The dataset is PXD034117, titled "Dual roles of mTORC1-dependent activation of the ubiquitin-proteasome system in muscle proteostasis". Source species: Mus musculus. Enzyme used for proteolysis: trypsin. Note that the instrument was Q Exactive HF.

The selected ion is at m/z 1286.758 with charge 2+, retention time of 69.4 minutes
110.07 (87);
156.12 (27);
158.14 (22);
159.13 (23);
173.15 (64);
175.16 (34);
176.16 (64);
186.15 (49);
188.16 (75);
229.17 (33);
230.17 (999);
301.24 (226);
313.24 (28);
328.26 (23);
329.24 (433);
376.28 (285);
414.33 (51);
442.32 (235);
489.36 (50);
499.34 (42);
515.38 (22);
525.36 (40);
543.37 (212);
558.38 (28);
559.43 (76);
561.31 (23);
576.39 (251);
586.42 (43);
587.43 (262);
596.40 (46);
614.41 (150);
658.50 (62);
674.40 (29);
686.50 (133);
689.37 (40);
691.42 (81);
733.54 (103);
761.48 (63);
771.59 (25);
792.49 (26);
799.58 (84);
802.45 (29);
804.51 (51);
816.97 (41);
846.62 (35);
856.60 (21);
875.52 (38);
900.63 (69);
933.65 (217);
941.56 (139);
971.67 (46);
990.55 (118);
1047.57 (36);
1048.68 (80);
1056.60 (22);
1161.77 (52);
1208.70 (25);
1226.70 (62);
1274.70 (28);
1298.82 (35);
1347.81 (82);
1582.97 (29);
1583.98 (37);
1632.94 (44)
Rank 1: (tmt)-K(tmt)VITAFNDGLNHLDSLK(tmt)
Estimated probability: 0.99
PTMs: a TMT 6/10/11-plex tag on the N-terminus, a TMT 6/10/11-plex tag on K1 and a TMT 6/10/11-plex tag on K17
Elemental formula: C108[13C]12H197N26[15N]3O32
Calculated monoisotopic mass: 2571.4993 Da
Bonds covered: 12 of 16
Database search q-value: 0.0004
Observed mass: 2571.501 Da
Residues whose order the peaks leave open: F6-D8, G9-N11
Assigned peaks:
mz,ion
110.07,imm. H
230.17,cleaved tag
376.28,y(1)
489.36,y(2)
558.38,y(3)-H2O
559.43,a(1)
576.39,y(3)
587.43,b(1)
658.50,a(2)
674.40,b(8)^2
686.50,b(2)
691.42,y(4)
771.59,a(3)
799.58,b(3)
804.51,y(5)
900.63,b(4)
941.56,y(6)
971.67,b(5)
990.55,b(14)-NH3^2
1347.81,b(8)